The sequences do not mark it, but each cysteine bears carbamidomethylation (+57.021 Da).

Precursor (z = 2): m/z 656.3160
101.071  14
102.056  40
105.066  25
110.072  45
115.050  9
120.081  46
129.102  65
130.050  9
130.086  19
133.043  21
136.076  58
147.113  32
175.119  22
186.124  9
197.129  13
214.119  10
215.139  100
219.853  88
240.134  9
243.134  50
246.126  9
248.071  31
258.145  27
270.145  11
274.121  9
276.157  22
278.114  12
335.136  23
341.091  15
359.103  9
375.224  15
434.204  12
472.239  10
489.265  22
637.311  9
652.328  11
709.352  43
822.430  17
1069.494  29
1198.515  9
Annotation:
a2: 215.139
y1-H2O: 129.102
Y immonium: 136.076
b2: 243.134
y6: 709.352
E immonium: 102.056
y1: 147.113
internal SC: 248.071
y9: 1069.494
y2-H2O: 258.145
internal GYN: 335.136
y2: 276.157
y4: 489.265
C(cam) immonium: 133.043
y1-NH3: 130.086
y7: 822.430
y3: 375.224
internal YN: 278.114
internal GYNV: 434.204
y5: 652.328
y4-NH3: 472.239
internal NV: 214.119
internal CL-CO: 246.126
internal CL: 274.121
internal NV-CO: 186.124
Candidate: IESCLGYNVEK
Certainty: 99%
Other contenders: nothing close
PTMs: only the fixed ones | Bond coverage: 8 of 10 | Source protein: MCL1 domain-containing protein, putative (PF3D7_1305000, Q8IER6) | Protein positions: 1203-1213 | Organism: Plasmodium falciparum

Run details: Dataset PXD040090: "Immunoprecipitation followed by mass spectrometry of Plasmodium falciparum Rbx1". Biological source: Plasmodium falciparum 3D7. Interaction partners of the Plasmodium falciparum RING-box protein Rbx1 were identified by Myc-Trap immunoprecipitation from parasites episomally expressing myc-tagged PfRbx1. Wild type D10 parasites processed the same way served as the control, with three experiments each. The sample: genotype: episomal PfRbx1-myc expression; treatment: Myc-Trap immunoprecipitation; extract: anti-Myc immunoprecipitate eluate. Protein digestion was performed with trypsin. These are HCD spectra acquired on Q Exactive HF.